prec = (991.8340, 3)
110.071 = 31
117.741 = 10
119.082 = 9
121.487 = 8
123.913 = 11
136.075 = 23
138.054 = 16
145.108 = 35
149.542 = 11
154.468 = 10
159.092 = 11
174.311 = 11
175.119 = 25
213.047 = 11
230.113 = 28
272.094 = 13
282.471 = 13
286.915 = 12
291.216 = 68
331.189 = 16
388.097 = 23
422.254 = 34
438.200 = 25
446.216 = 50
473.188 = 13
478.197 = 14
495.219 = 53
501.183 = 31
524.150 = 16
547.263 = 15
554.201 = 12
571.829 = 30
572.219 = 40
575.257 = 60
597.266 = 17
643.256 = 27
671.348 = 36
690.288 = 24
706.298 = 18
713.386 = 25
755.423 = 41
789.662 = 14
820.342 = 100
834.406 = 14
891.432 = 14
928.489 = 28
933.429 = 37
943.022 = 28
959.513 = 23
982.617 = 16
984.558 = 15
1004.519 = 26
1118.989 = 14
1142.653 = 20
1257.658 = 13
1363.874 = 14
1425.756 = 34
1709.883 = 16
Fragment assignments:
* 110.071 = imm. H
* 136.075 = imm. Y
* 145.108 = intact tag
* 159.092 = imm. W
* 291.216 = y1
* 331.189 = b1
* 422.254 = y2
* 446.216 = b2
* 547.263 = a3
* 571.829 = y7++
* 575.257 = b3
* 671.348 = internal PADK[iTRAQ4plex]D
* 706.298 = b4
* 713.386 = y10++
* 755.423 = y5
* 820.342 = b5
* 834.406 = internal PADK[iTRAQ4plex]DY
* 933.429 = b6
* 1142.653 = y7
* 1257.658 = y8
* 1425.756 = y10
Peptide: [iTRAQ4plex]-WDEMNILTTYHPADK[iTRAQ4plex]DYGLMK[iTRAQ4plex], probability 0.99
Modifications: an iTRAQ 4-plex tag on the N-terminus, an iTRAQ 4-plex tag on K15 and an iTRAQ 4-plex tag on K21; Formula: C126[13C]9H205N30[15N]3O38S2; Error: +0.8 ppm; Intensity explained: 51%; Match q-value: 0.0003; Observed mass: 2972.480 Da; Residues whose order the peaks leave open: L7-H11, P12-A13, K15-D16, Y17-L19

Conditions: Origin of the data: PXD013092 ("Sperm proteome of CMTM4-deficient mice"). Organism(s): Mus musculus. Experimental condition: material: sperm; itraq mix: Cmtm4 knockout and wild type. Protease for the digest: trypsin. The mass spectrometer was Q Exactive.